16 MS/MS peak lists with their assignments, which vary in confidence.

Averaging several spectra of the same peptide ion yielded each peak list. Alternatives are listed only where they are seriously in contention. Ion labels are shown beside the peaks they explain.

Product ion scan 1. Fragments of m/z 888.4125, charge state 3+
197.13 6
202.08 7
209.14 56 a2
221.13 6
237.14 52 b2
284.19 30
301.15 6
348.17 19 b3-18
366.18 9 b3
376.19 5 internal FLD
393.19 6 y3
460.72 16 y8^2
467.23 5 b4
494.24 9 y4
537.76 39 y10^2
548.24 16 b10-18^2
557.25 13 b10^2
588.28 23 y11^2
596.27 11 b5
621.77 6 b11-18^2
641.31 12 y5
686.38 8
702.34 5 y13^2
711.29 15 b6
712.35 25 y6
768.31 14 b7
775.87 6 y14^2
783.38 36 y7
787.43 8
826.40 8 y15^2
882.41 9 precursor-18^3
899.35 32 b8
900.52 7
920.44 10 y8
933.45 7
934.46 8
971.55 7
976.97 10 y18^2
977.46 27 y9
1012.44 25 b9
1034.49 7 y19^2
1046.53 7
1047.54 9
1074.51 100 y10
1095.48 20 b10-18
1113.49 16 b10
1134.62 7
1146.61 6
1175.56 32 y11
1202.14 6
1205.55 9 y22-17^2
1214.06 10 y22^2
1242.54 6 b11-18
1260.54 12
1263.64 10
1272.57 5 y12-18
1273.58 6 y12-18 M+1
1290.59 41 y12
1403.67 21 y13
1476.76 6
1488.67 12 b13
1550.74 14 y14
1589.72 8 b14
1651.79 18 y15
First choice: HVETEN(deam)GMITFLDTPGHAAFTSMR
Chance of being right: 0.99
Could also be: none close
Intensity explained: 84%; Protein: Translation initiation factor IF-2 (infB, P0A705); Residues whose order the peaks leave open: H1-V2, S22-R24

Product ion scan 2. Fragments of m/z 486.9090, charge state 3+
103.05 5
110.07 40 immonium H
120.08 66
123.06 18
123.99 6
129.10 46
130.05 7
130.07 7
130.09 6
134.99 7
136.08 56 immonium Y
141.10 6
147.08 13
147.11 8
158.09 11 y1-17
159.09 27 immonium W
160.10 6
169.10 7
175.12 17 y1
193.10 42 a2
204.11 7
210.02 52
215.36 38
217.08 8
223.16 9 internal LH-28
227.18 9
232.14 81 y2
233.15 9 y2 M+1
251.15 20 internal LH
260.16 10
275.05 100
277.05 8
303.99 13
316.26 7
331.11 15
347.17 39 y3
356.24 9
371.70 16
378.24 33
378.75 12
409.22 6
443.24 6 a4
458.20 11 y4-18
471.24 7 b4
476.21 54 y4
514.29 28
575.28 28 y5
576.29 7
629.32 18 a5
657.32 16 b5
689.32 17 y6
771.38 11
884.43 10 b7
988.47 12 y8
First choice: GYLHWINVEDGR
Chance of being right: 0.99
Could also be: none close
Intensity explained: 47%; Protein: Outer membrane protein assembly factor BamB (bamB, P77774); Residues whose order the peaks leave open: G1-H4

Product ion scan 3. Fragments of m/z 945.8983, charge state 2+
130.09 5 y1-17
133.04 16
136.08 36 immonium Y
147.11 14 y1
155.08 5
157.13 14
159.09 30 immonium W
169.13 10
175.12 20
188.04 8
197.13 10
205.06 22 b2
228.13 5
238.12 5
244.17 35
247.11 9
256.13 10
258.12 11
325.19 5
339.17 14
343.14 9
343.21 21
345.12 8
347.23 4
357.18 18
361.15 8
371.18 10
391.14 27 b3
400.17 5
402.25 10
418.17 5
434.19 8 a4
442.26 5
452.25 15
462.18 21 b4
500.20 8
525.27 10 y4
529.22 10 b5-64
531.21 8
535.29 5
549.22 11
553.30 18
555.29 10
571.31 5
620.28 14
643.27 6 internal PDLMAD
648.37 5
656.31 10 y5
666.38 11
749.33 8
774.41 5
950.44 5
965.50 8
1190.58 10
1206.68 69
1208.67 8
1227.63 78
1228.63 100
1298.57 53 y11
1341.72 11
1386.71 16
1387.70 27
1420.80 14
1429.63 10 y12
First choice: GM(ox)WAMPDLMADMYSQK
Chance of being right: 0.90
Could also be: none close
Intensity explained: 26%; Protein: Malate synthase G (glcB, P37330); Residues whose order the peaks leave open: G1-M2, P6-D11, Y13-Q15

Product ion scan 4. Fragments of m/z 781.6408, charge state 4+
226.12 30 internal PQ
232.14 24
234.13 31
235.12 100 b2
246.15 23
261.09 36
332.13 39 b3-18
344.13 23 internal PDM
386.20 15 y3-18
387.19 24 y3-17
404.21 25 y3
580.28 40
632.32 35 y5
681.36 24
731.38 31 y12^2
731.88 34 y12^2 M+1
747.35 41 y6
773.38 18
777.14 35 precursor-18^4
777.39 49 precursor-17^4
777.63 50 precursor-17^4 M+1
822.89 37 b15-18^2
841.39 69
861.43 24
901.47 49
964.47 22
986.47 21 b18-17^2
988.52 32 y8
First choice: HPDMLTSVRPNGLEDTPQFKIDIDQEK
Chance of being right: 0.60
Could also be: none close

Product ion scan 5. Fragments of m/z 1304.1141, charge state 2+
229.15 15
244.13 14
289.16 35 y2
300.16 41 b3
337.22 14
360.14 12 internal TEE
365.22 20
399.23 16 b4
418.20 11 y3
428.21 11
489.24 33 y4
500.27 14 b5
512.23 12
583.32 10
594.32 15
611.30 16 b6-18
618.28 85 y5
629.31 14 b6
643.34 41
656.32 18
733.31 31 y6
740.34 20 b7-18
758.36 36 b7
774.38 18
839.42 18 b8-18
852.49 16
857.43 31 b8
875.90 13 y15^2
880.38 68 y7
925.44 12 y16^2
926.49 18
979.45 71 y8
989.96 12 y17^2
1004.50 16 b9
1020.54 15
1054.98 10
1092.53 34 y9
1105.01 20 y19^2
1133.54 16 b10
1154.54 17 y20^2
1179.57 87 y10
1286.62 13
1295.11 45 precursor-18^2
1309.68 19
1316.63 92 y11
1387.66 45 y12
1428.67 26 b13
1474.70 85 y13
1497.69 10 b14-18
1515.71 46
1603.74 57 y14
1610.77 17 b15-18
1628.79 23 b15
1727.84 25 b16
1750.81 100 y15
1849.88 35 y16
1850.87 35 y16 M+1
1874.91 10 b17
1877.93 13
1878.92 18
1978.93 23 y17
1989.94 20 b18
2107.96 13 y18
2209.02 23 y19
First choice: GLEVTEEVFESAHSIVFDEAENR
Chance of being right: 0.99
Could also be: none close
Intensity explained: 80%; Residues whose order the peaks leave open: G1-E3, N22-R23

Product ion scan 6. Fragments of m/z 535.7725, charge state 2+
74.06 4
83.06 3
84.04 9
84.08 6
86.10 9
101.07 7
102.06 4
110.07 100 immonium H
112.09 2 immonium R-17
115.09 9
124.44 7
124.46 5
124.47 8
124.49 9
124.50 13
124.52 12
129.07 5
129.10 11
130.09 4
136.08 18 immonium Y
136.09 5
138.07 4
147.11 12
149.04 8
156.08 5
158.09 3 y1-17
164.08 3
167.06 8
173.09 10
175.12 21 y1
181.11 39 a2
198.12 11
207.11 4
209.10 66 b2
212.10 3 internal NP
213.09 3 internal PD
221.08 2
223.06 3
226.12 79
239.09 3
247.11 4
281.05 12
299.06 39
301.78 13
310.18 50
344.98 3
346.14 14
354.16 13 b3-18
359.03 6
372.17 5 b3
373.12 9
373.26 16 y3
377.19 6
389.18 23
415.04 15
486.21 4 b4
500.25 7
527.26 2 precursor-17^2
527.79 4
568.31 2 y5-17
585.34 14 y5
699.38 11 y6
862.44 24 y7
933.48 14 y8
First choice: HAYNPDVVR
Chance of being right: 0.99
Could also be: none close
Intensity explained: 42%; Protein: Glutamate synthase [NADPH] large chain (gltB, P09831); Residues whose order the peaks leave open: P5-D6

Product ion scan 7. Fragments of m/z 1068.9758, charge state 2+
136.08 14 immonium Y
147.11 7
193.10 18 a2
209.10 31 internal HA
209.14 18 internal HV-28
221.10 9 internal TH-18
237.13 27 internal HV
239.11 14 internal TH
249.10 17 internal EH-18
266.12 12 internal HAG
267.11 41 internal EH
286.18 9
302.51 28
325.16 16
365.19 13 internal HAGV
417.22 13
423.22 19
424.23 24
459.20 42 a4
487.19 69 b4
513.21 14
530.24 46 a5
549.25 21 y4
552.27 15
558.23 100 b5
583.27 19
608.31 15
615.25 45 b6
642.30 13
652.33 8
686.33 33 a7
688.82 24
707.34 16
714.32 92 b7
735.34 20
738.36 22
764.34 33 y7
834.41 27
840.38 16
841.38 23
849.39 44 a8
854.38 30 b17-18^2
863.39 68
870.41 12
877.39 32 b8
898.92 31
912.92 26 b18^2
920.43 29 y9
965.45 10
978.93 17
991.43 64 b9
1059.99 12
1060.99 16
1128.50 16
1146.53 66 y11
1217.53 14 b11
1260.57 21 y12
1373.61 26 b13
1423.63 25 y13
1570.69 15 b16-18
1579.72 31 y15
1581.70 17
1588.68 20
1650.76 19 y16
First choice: GYEHAGVYNPEGVGGTHVMY
Chance of being right: 0.99
Could also be: none close
Intensity explained: 67%; Protein: Formate dehydrogenase, nitrate-inducible, iron-sulfur subunit (fdnH, P0AAJ3); Residues whose order the peaks leave open: G1-H4, P10-E11, G12-V13, G14-T16, H17-V18, M19-Y20

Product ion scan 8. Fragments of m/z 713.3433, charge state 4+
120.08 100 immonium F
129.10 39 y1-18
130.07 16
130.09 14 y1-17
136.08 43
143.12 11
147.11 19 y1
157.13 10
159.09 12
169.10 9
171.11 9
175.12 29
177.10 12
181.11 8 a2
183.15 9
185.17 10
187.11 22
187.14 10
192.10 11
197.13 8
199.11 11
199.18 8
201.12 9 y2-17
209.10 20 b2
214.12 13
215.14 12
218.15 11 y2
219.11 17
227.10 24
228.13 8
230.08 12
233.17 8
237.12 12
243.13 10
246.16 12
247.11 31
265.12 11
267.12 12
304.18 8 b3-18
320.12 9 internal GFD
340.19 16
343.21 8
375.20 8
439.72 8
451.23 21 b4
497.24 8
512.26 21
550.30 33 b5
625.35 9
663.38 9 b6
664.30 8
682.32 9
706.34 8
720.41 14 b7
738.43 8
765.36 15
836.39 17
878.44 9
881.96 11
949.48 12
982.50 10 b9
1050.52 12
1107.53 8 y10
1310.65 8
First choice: HAIEVLGFDVC(cam)LDHHADDFAEQLAK
Chance of being right: 0.90
Could also be: none close
Intensity explained: 35%; Residues whose order the peaks leave open: H1-A2, I3-E4, F8-D9, V10-H15, A16-L23

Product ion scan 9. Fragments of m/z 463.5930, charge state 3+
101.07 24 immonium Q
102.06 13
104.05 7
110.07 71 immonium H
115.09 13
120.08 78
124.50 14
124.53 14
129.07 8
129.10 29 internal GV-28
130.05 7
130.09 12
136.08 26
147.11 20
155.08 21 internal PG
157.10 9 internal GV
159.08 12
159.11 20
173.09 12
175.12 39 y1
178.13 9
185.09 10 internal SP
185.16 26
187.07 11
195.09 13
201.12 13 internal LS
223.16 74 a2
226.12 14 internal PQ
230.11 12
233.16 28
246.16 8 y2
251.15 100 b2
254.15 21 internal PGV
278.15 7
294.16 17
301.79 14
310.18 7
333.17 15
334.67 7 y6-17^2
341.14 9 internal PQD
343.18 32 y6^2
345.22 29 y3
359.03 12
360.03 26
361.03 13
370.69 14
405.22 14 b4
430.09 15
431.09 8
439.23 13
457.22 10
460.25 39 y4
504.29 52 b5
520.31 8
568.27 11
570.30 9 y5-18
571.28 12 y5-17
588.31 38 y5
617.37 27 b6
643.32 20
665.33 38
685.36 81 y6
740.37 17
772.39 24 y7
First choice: HIPGVLSPQDVAR
Chance of being right: 0.99
Could also be: none close
Intensity explained: 56%; Protein: PKHD-type hydroxylase YbiX (ybiX, P75779); Residues whose order the peaks leave open: H1-I2, P3-G4

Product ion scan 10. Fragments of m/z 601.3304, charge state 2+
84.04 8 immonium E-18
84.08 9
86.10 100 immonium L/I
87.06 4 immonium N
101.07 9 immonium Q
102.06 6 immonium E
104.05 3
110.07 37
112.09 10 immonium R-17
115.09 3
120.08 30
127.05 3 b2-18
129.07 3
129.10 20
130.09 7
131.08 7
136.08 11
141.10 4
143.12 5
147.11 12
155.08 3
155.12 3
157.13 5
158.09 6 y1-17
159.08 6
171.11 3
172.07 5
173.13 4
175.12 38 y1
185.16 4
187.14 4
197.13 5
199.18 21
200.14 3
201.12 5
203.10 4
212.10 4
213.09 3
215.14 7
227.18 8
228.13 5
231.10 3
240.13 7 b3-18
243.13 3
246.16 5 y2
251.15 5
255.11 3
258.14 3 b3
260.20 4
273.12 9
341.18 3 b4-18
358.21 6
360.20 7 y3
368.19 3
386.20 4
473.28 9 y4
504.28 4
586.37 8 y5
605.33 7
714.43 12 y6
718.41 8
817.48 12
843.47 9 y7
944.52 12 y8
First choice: GSITEQLLNAR
Chance of being right: 0.99
Could also be: none close
Intensity explained: 44%; Protein: Alkaline phosphatase (phoA, P00634); Residues whose order the peaks leave open: G1-I3

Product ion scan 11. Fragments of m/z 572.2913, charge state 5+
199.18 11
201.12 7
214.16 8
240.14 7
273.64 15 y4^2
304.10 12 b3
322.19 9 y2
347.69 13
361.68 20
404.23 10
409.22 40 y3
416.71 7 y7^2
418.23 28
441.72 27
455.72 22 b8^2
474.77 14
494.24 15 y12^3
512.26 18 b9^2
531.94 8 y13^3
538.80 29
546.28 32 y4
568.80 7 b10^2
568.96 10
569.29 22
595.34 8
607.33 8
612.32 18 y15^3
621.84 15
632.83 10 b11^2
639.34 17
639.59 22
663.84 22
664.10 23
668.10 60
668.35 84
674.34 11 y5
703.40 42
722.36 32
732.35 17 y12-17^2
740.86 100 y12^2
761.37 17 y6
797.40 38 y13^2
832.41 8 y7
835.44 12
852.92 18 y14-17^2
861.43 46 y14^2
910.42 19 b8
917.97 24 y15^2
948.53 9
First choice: GMDALREHLLQLPEREHASQHSFR
Chance of being right: 0.99
Could also be: none close
Intensity explained: 48%; Protein: Selenocysteine-specific elongation factor (selB, P14081); Residues whose order the peaks leave open: G1-D3, A4-H8, P13-H17, F23-R24

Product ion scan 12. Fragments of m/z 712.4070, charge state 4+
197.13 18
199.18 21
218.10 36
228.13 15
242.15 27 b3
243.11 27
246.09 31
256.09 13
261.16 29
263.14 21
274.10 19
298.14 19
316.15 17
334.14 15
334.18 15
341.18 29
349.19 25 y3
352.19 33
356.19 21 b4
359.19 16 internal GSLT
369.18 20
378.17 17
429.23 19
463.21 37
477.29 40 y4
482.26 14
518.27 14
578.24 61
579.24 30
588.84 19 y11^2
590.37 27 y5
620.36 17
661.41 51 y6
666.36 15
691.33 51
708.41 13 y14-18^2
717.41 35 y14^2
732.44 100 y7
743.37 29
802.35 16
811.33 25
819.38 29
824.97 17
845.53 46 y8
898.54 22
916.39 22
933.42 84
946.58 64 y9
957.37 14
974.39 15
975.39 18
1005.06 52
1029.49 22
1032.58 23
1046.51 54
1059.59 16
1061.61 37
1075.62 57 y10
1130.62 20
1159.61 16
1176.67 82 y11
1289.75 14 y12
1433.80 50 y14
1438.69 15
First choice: GIANSILIKFN(deam)QIGSLTETLAAIKMAK
Chance of being right: 0.60
Could also be: GIAN(deam)SILIKFNQIGSLTETLAAIKMAK (confidence 0.40)
Protein: Enolase (eno, P0A6P9)

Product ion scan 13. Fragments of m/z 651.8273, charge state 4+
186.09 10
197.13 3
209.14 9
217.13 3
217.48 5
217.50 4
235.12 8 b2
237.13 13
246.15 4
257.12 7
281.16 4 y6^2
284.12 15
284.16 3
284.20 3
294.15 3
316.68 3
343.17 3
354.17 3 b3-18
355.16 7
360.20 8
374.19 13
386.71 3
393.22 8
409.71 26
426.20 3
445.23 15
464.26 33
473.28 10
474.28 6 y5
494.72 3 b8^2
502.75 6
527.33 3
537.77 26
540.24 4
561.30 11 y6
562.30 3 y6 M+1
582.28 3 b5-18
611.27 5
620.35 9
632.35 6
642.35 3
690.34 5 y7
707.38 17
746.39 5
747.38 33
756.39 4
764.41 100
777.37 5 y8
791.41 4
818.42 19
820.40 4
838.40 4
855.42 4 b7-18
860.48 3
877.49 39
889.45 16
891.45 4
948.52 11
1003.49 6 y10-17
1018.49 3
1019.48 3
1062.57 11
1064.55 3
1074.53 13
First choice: HPHVELC(cam)DLLKLEGWSESGAQAK
Chance of being right: 0.90
Could also be: none close
Intensity explained: 9%; Protein: Putative RNA-binding protein YbcJ (ybcJ, P0AAS7); Residues whose order the peaks leave open: H1-P2, H3-D8, L9-W15, G19-K23

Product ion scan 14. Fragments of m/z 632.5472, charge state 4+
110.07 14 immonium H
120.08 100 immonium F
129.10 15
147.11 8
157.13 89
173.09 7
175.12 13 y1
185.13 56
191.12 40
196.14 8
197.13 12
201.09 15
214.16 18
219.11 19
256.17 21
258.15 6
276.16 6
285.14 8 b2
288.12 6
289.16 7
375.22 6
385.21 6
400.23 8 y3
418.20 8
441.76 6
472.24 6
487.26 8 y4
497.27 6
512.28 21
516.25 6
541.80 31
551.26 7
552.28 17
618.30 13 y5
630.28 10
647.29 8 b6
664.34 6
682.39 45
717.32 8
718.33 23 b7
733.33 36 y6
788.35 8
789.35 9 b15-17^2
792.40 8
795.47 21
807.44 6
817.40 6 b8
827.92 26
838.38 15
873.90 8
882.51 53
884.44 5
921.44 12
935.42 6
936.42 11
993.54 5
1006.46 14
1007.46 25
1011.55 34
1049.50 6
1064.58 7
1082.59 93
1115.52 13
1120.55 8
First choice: HFAAYGAVEGGKEYNTVDMSPQR
Chance of being right: 0.90
Could also be: none close
Intensity explained: 21%; Protein: Periplasmic beta-glucosidase (bglX, P33363); Residues whose order the peaks leave open: H1-F2, A3-G6, E9-V17, P21-Q22

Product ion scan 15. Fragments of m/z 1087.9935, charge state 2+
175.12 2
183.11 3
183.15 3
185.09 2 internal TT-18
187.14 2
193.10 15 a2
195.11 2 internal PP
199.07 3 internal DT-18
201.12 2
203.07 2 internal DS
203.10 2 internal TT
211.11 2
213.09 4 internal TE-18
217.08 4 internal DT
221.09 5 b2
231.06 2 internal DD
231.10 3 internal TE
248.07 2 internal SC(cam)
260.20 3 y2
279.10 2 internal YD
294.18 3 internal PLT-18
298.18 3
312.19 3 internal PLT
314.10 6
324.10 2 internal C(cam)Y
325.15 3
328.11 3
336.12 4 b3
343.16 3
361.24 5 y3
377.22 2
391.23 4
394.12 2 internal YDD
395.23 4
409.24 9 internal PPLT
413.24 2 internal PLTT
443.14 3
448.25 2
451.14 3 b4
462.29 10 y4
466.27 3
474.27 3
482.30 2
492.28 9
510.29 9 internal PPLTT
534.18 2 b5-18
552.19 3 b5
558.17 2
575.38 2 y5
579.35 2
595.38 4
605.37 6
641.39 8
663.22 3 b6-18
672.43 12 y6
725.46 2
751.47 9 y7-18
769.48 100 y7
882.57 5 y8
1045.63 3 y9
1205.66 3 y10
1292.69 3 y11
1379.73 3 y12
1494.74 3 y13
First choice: GYDDTEDSSC(cam)YIPPLTTIK
Chance of being right: 0.99
Could also be: none close
Intensity explained: 74%; Protein: Lactose operon repressor (lacI, P03023); Residues whose order the peaks leave open: G1-Y2, I18-K19

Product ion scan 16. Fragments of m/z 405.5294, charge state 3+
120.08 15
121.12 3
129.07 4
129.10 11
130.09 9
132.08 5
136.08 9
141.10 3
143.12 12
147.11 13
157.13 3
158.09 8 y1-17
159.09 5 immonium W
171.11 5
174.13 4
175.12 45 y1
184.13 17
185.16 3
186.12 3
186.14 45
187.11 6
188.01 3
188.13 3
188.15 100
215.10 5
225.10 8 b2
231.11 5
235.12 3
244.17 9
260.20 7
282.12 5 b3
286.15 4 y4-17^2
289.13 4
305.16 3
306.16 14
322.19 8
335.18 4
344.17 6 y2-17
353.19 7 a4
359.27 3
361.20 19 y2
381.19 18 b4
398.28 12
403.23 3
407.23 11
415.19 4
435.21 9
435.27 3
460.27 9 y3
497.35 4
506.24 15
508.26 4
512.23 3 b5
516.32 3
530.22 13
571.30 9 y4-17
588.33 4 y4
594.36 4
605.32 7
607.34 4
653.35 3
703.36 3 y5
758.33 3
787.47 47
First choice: HSGVMDQVWR
Chance of being right: 0.99
Could also be: none close
Intensity explained: 24%; Protein: LPS-assembly protein LptD (lptD, P31554); Residues whose order the peaks leave open: H1-S2

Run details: Sample organism: Escherichia coli. The fragmentation method was HCD.